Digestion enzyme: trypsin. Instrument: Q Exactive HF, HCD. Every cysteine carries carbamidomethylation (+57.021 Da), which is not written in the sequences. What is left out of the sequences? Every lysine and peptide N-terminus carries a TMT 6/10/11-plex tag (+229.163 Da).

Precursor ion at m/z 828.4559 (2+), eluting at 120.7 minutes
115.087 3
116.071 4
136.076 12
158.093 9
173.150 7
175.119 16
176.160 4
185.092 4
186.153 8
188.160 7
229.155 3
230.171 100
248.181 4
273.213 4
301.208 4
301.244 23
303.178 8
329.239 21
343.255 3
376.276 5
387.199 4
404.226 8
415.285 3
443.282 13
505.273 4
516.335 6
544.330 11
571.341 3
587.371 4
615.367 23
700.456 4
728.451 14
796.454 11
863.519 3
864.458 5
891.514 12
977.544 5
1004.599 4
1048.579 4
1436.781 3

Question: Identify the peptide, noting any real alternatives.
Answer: VNTAIYLM[Oxidation]TTGAR
Confidence in the match: very strong, 99%

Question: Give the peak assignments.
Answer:
* 136.076 = Y immonium
* 158.093 = y1-NH3
* 175.119 = y1
* 230.171 = cleaved tag
* 301.244 = a1
* 303.178 = y3
* 329.239 = b1
* 387.199 = y4-NH3
* 404.226 = y4
* 415.285 = a2
* 443.282 = b2
* 505.273 = y5
* 516.335 = a3
* 544.330 = b3
* 587.371 = a4
* 615.367 = b4
* 700.456 = a5
* 728.451 = b5
* 796.454 = parent-CH4SO++
* 863.519 = a6
* 864.458 = y8-CH4SO
* 891.514 = b6
* 977.544 = y9-CH4SO
* 1004.599 = b7
* 1048.579 = y10-CH4SO